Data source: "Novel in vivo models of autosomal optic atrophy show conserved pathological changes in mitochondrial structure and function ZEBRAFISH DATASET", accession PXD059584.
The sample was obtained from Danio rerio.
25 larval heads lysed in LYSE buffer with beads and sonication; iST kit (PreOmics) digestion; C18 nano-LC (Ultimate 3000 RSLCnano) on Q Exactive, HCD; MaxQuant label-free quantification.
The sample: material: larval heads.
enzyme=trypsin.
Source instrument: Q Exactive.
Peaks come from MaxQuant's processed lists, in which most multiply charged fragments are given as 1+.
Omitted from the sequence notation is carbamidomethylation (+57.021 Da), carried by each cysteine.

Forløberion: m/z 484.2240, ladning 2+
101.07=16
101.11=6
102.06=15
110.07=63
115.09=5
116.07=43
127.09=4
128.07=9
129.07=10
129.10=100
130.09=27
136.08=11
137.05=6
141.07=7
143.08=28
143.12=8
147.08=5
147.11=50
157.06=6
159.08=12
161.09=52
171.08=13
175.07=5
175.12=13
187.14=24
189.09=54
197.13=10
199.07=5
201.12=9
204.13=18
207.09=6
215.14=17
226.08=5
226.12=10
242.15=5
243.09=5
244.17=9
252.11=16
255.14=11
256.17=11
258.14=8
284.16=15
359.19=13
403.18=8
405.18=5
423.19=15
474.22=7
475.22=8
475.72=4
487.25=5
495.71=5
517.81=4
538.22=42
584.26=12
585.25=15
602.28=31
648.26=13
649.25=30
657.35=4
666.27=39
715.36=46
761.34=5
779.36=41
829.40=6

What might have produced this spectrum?
STIQDM[+15.9949]EK
Estimated probability: 0.99

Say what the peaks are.
mz,ion
101.07,imm. Q
101.11,imm. K
102.06,imm. E
129.10,y1-H2O
130.09,y1-NH3
147.11,y1
161.09,a2
171.08,b2-H2O
189.09,b2
258.14,y2-H2O
284.16,b3-H2O
359.19,y3-CH4SO
405.18,y3-H2O
423.19,y3
474.22,y4-CH4SO
538.22,y4
602.28,y5-CH4SO
648.26,y5-H2O
649.25,y5-NH3
666.27,y5
715.36,y6-CH4SO
761.34,y6-H2O
779.36,y6